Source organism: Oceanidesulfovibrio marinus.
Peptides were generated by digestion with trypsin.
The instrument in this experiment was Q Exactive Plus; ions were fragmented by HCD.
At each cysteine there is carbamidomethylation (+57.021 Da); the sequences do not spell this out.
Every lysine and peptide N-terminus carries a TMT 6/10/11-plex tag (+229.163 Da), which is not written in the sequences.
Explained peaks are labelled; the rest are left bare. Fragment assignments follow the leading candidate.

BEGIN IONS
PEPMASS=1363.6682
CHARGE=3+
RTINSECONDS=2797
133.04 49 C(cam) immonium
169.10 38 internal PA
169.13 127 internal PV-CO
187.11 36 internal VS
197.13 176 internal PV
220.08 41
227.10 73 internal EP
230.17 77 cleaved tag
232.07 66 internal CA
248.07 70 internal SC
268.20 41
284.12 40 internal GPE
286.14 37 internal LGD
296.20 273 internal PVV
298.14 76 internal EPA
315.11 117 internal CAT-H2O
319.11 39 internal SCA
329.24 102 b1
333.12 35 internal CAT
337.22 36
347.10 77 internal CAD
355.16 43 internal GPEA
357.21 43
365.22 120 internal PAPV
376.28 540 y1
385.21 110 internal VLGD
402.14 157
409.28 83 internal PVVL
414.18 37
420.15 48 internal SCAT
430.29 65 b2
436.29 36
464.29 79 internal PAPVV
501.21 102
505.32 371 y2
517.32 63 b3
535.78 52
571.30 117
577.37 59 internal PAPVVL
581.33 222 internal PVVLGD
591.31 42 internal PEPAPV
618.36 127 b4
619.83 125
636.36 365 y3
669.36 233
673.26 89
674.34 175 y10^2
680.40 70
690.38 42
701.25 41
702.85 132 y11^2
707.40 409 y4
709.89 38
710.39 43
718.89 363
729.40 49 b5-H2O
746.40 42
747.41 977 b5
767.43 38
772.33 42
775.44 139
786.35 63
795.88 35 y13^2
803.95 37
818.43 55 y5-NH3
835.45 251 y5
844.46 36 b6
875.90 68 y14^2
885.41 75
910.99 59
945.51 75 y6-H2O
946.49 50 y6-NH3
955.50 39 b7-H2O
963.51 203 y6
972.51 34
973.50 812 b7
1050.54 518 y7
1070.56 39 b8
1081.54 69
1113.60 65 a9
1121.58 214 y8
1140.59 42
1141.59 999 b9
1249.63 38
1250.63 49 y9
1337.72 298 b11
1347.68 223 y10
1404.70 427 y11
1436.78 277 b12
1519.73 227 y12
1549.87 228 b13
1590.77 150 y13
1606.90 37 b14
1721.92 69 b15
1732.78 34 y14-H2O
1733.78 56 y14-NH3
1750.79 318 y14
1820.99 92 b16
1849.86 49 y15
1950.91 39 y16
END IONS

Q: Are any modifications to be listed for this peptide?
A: Nope.

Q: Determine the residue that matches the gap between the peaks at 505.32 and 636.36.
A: gap=131.04; residue=methionine (M); residue mass=131.04

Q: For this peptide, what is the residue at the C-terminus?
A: Lysine, written K.

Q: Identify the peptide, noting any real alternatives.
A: VTSTEPEPAPVVLGDVSCATVCADGPEASQQAMEK
Confidence: very strong, 99%
Not ruled out: none found

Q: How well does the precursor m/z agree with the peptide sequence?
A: Referenced to the computed m/z of 1363.6671, the error is +0.8 ppm.

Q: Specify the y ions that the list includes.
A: y1, y2, y3, y4, y5, y6, y7, y8, y9, y10, y11, y12, y13, y14, y15 and y16.